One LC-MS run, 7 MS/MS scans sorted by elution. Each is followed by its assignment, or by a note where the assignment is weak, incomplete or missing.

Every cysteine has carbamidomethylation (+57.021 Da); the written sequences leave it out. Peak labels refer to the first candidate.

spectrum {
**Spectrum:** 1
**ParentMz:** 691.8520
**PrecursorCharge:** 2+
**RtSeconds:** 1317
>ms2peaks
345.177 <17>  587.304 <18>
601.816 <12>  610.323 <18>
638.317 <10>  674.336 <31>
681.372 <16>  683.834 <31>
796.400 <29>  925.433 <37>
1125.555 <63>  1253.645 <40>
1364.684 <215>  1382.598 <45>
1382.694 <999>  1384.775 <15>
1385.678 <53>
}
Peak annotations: 345.177 = b3, 587.304 = b5, 681.372 = y5, 796.400 = y6, 925.433 = y7, 1125.555 = y9, 1253.645 = y10, 1382.694 = precursor
Call: EKSLEDTKNRY
Assignment confidence: 90%
PTMs: none

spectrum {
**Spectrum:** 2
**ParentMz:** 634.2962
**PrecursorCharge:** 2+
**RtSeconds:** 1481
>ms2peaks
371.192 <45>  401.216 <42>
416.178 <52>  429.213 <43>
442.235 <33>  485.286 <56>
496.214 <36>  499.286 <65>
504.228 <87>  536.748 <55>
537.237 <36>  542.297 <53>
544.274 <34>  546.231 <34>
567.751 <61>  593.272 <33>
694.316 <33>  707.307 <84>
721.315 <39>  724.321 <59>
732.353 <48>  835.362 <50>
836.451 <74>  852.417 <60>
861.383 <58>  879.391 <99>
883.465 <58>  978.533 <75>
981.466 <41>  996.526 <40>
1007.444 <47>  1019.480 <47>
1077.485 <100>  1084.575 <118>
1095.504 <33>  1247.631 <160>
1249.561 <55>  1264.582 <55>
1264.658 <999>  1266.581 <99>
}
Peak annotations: 371.192 = y3-H2O, 416.178 = b4, 504.228 = b9^2, 544.274 = b5, 724.321 = y6, 732.353 = b7, 852.417 = y7, 861.383 = b8-H2O, 879.391 = b8, 981.466 = y8, 1007.444 = b9, 1077.485 = y9-H2O, 1095.504 = y9
Call: TANEKSTM[Oxidation]QEL
Assignment confidence: 99%
PTMs: oxidation on M8

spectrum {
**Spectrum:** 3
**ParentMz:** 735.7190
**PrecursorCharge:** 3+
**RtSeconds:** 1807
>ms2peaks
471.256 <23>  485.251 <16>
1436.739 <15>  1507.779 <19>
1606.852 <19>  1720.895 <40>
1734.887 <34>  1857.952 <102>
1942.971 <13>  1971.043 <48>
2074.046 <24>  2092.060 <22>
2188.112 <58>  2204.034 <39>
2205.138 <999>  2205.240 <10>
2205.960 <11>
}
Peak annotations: 471.256 = y4, 485.251 = b4, 1436.739 = y12, 1507.779 = y13, 1606.852 = y14, 1720.895 = y15, 1734.887 = b15, 1857.952 = y16, 1942.971 = b17-NH3, 1971.043 = y17, 2074.046 = b18, 2205.138 = precursor
Call: AYIHNVAGVCHRDLKPQNL
Assignment confidence: 90%
PTMs: only the fixed ones

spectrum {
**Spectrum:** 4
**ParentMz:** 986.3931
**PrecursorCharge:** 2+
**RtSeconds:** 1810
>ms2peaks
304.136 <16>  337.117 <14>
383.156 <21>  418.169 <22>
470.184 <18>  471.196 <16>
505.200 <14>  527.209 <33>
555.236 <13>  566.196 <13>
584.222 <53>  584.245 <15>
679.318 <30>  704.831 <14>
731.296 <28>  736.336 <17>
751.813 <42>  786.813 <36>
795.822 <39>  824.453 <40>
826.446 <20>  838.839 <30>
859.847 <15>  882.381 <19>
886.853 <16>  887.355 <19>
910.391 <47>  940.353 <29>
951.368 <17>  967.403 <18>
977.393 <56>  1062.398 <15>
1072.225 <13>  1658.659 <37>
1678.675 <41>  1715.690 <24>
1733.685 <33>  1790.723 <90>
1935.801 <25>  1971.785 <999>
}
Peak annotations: 383.156 = y4, 418.169 = b5-H2O, 470.184 = y5, 505.200 = b6-H2O, 527.209 = y6, 584.222 = y7, 679.318 = b7, 731.296 = y8, 736.336 = b8, 751.813 = b17^2, 786.813 = b18-NH3^2, 838.839 = b19^2, 886.853 = b21-H2O^2, 887.355 = b21-NH3^2, 910.391 = b10, 977.393 = precursor-H2O^2, 1062.398 = y12, 1658.659 = b19-H2O, 1715.690 = b20-H2O, 1733.685 = b20, 1790.723 = b21, 1971.785 = precursor
Call: SGGSFSRGSSGGGCFGGSSGGY
Assignment confidence: 90%
PTMs: only the fixed ones

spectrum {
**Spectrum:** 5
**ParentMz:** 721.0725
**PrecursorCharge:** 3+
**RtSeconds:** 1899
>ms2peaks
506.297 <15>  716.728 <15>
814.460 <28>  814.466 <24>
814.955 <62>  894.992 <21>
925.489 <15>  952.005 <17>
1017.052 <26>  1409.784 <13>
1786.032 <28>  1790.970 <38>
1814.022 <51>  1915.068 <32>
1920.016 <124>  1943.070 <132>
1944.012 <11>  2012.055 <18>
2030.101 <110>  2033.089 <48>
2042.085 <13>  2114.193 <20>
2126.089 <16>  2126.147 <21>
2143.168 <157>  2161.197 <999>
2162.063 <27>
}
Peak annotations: 814.460 = y14^2, 925.489 = y8, 952.005 = y16-NH3^2, 1017.052 = y17^2, 1786.032 = a15, 1790.970 = y15, 1814.022 = b15, 1915.068 = a16, 1920.016 = y16, 1943.070 = b16, 2030.101 = b17, 2033.089 = y17, 2161.197 = precursor
Call: KIEYPKNIHLIRGNHESL
Assignment confidence: 90%
PTMs: none

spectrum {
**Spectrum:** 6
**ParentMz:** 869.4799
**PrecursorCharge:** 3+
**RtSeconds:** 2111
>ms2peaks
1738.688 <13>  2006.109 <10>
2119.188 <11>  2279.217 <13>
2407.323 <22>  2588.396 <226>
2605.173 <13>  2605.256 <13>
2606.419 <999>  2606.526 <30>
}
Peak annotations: 2006.109 = y17, 2119.188 = y18, 2279.217 = y19, 2407.323 = y20, 2606.419 = precursor
Call: QAKCLETGETVAIKKVLQDRRY
Assignment confidence: 60%

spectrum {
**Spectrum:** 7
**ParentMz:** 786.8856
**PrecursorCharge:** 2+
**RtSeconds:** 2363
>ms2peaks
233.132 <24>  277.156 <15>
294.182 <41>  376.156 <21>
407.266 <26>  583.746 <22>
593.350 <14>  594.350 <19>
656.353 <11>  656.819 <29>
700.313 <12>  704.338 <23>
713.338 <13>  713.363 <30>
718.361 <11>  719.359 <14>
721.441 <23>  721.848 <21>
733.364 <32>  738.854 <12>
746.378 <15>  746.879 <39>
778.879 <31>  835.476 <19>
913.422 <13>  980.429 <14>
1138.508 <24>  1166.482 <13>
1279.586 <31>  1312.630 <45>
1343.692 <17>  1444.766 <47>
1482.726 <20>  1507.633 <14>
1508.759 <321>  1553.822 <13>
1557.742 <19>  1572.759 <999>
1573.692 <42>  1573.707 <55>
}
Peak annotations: 233.132 = a2, 277.156 = y2-NH3, 294.182 = y2, 376.156 = b3, 407.266 = y3, 583.746 = b9^2, 593.350 = y4, 656.819 = y10^2, 704.338 = b11^2, 713.363 = y11^2, 721.441 = y5, 835.476 = y6, 980.429 = b8, 1138.508 = a9, 1166.482 = b9, 1279.586 = b10, 1312.630 = y10, 1572.759 = precursor
Call: M[Oxidation]LDM[Oxidation]TNNKWIKF
Assignment confidence: 99%
PTMs: oxidation on M1 and oxidation on M4

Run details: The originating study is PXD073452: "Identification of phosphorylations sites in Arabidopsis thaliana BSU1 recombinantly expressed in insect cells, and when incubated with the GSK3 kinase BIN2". The sample material stems from Arabidopsis thaliana. Digestion of the proteins employed chymotrypsin.